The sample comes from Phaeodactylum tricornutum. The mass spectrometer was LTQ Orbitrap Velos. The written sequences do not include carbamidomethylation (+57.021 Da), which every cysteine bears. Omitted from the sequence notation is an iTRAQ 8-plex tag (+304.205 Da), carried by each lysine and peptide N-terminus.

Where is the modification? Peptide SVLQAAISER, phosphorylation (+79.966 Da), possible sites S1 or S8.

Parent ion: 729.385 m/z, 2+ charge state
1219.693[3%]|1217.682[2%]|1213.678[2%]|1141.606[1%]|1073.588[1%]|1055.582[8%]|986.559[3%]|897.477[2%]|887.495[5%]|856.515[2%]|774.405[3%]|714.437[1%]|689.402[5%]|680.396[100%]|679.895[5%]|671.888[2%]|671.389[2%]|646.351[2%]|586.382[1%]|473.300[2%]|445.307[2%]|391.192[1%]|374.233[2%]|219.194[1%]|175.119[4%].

Localization to S1 is in line with y7 at 774.405, y8 at 887.495 and y9 at 986.559; localization to S8 is not. The modified site is S1, giving S(+79.97)VLQAAISER.

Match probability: 99%
Matched peaks:
m/z 175.119: y1
m/z 391.192: y3
m/z 646.351: y6
m/z 774.405: y7
m/z 887.495: y8
m/z 986.559: y9
m/z 473.300: b2-H3PO4
m/z 586.382: b3-H3PO4
m/z 714.437: b4-H3PO4
m/z 856.515: b6-H3PO4
m/z 680.396: prec-H3PO4++